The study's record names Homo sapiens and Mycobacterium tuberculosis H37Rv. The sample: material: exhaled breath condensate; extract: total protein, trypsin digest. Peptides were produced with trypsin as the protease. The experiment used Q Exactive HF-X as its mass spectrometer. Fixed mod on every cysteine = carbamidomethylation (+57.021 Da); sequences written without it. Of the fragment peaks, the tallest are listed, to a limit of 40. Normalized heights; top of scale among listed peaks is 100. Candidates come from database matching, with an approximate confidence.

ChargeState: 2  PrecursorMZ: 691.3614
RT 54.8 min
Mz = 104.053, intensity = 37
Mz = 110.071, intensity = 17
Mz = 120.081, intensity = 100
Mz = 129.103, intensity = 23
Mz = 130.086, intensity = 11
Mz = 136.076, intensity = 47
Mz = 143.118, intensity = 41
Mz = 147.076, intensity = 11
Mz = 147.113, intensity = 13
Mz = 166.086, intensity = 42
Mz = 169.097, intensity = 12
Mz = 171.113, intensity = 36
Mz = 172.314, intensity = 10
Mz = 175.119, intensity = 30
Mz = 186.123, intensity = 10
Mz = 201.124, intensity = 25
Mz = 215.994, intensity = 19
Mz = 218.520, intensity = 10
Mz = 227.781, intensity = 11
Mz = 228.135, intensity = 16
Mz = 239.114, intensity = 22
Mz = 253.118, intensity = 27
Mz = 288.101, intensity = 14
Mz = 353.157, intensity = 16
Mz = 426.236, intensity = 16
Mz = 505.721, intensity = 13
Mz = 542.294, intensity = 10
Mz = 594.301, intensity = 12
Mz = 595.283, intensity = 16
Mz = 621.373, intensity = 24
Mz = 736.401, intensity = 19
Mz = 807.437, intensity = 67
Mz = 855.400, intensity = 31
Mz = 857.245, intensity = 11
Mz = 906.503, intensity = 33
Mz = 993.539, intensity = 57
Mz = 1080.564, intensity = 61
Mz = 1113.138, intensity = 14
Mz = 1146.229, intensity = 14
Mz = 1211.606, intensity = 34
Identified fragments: 175.119 [y1] | 621.373 [y5] | 736.401 [y6] | 807.437 [y7] | 906.503 [y8] | 993.539 [y9] | 1080.564 [y10] | 1211.606 [y11] | 171.113 [b2] | 143.118 [a2] | 104.053 [immonium M] | 136.076 [immonium Y]
Best candidate: VAMSSVADYLAVR
Estimated confidence: 99%
Alternatives: n/a
Modified residues: none; Elemental formula: C60H100N16O19S; Theoretical neutral mass: 1380.7071 Da; Measured neutral mass: 1380.708 Da; Residues the ladder does not order: V1-A2, Y9-V12